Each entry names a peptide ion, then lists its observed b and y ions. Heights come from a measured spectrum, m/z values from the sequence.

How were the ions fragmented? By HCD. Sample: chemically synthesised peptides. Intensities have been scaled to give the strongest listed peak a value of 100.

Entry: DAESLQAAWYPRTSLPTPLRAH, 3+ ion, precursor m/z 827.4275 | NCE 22
156.077 (rel. 6) = y1+
187.071 (rel. 12) = b2+
316.114 (rel. 19) = b3+
396.230 (rel. 25) = y7++
403.146 (rel. 19) = b4+
516.230 (rel. 19) = b5+
593.352 (rel. 6) = y5+
644.289 (rel. 12) = b6+
673.389 (rel. 62) = y12++
715.326 (rel. 12) = b7+
754.920 (rel. 69) = y13++
786.363 (rel. 19) = b8+
791.452 (rel. 44) = y7+
845.415 (rel. 12) = b15++
847.960 (rel. 69) = y14++
883.478 (rel. 69) = y15++
918.997 (rel. 88) = y16++
972.442 (rel. 19) = b9+
983.026 (rel. 100) = y17++
1039.568 (rel. 25) = y18++
1083.084 (rel. 38) = y19++
1135.505 (rel. 12) = b10+
1147.606 (rel. 6) = y20++

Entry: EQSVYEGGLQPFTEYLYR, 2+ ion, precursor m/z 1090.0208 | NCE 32
175.119 (rel. 10) = y1+
258.108 (rel. 14) = b2+
338.182 (rel. 8) = y2+
345.140 (rel. 12) = b3+
444.209 (rel. 4) = b4+
451.266 (rel. 7) = y3+
607.272 (rel. 2) = b5+
614.330 (rel. 17) = y4+
743.372 (rel. 6) = y5+
844.420 (rel. 9) = y6+
963.442 (rel. 1) = b9+
991.488 (rel. 4) = y7+
1088.541 (rel. 100) = y8+
1216.600 (rel. 25) = y9+
1329.684 (rel. 9) = y10+
1386.705 (rel. 14) = y11+
1443.727 (rel. 46) = y12+
1572.769 (rel. 24) = y13+
1735.833 (rel. 28) = y14+
1834.901 (rel. 3) = y15+
1921.933 (rel. 4) = y16+

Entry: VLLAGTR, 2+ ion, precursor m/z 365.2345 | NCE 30
175.119 (rel. 8) = y1+
213.160 (rel. 23) = b2+
326.244 (rel. 1) = b3+
333.188 (rel. 13) = y3+
404.225 (rel. 43) = y4+
517.309 (rel. 100) = y5+
630.393 (rel. 20) = y6+

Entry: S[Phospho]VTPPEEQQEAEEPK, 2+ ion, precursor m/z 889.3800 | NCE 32
147.113 (rel. 2) = y1+
244.166 (rel. 15) = y2+
267.074 (rel. 1) = b2+
368.122 (rel. 1) = b3+
373.208 (rel. 1) = y3+
573.288 (rel. 2) = y5+
657.296 (rel. 8) = y11++
705.823 (rel. 100) = y12++
756.347 (rel. 3) = y13++
830.389 (rel. 1) = y7+
958.448 (rel. 3) = y8+
1087.490 (rel. 3) = y9+
1216.533 (rel. 1) = y10+
1313.586 (rel. 10) = y11+
1410.638 (rel. 7) = y12+

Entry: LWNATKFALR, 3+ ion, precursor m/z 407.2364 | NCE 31
175.119 (rel. 31) = y1+
288.203 (rel. 14) = y2+
300.171 (rel. 11) = b2+
317.705 (rel. 7) = y5++
359.240 (rel. 35) = y3+
368.229 (rel. 11) = y6++
403.748 (rel. 17) = y7++
414.214 (rel. 4) = b3+
460.769 (rel. 41) = y8++
466.753 (rel. 1) = b8++
506.309 (rel. 100) = y4+
553.809 (rel. 24) = y9++
634.404 (rel. 43) = y5+
735.451 (rel. 52) = y6+
806.488 (rel. 38) = y7+
920.531 (rel. 23) = y8+

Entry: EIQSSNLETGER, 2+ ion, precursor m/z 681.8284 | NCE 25
175.119 (rel. 8) = y1+
243.134 (rel. 13) = b2+
304.162 (rel. 3) = y2+
361.183 (rel. 17) = y3+
371.193 (rel. 17) = b3+
458.225 (rel. 6) = b4+
462.231 (rel. 34) = y4+
545.257 (rel. 3) = b5+
560.765 (rel. 77) = y10++
591.273 (rel. 43) = y5+
617.307 (rel. 5) = y11++
659.299 (rel. 4) = b6+
704.357 (rel. 26) = y6+
772.384 (rel. 3) = b7+
818.400 (rel. 42) = y7+
901.426 (rel. 2) = b8+
905.432 (rel. 50) = y8+
992.464 (rel. 100) = y9+
1120.523 (rel. 35) = y10+

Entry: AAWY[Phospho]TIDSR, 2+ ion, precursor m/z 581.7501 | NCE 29
143.081 (rel. 9) = b2+
175.119 (rel. 3) = y1+
262.151 (rel. 59) = y2+
329.161 (rel. 8) = b3+
377.178 (rel. 12) = y3+
490.262 (rel. 11) = y4+
510.713 (rel. 100) = y7++
546.232 (rel. 14) = y8++
572.190 (rel. 5) = b4+
591.310 (rel. 43) = y5+
834.339 (rel. 68) = y6+
1020.419 (rel. 33) = y7+
1091.456 (rel. 2) = y8+

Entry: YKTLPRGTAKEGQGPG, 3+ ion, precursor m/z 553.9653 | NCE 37
173.092 (rel. 57) = y2+
230.114 (rel. 37) = y3+
292.166 (rel. 21) = b2+
358.172 (rel. 2) = y4+
393.213 (rel. 5) = b3+
415.194 (rel. 3) = y5+
494.782 (rel. 1) = b9++
506.297 (rel. 2) = b4+
544.236 (rel. 1) = y6+
577.799 (rel. 22) = y12++
634.341 (rel. 18) = y13++
672.331 (rel. 3) = y7+
684.865 (rel. 100) = y14++
748.913 (rel. 18) = y15++
901.437 (rel. 2) = y10+
1154.591 (rel. 4) = y12+

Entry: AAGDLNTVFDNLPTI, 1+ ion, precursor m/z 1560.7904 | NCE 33
143.081 (rel. 14) = b2+
200.103 (rel. 7) = b3+
233.150 (rel. 16) = y2+
315.130 (rel. 66) = b4+
330.202 (rel. 100) = y3+
428.214 (rel. 50) = b5+
443.286 (rel. 11) = y4+
542.257 (rel. 46) = b6+
643.305 (rel. 66) = b7+
742.373 (rel. 37) = b8+
889.441 (rel. 13) = b9+
1004.468 (rel. 14) = b10+
1118.511 (rel. 11) = b11+
1231.595 (rel. 15) = b12+

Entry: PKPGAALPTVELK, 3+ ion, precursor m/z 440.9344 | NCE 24
147.113 (rel. 2) = y1+
226.155 (rel. 11) = b2+
260.197 (rel. 8) = y2+
261.655 (rel. 5) = b6++
318.197 (rel. 18) = b7++
343.708 (rel. 80) = y6++
389.239 (rel. 2) = y3+
400.250 (rel. 3) = y7++
451.266 (rel. 2) = b5+
488.308 (rel. 6) = y4+
522.303 (rel. 27) = b6+
531.303 (rel. 1) = b11++
548.324 (rel. 5) = y11++
589.356 (rel. 14) = y5+
635.388 (rel. 24) = b7+
686.408 (rel. 100) = y6+
799.492 (rel. 2) = y7+

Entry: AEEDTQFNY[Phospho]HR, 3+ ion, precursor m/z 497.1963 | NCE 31
175.119 (rel. 26) = y1+
201.087 (rel. 59) = b2+
312.178 (rel. 22) = y2+
330.130 (rel. 2) = b3+
335.129 (rel. 4) = y4++
408.663 (rel. 25) = y5++
472.692 (rel. 13) = y6++
523.216 (rel. 41) = y7++
555.208 (rel. 28) = y3+
580.730 (rel. 32) = y8++
645.251 (rel. 32) = y9++
669.250 (rel. 63) = y4+
709.772 (rel. 6) = y10++
816.319 (rel. 100) = y5+
1045.425 (rel. 10) = y7+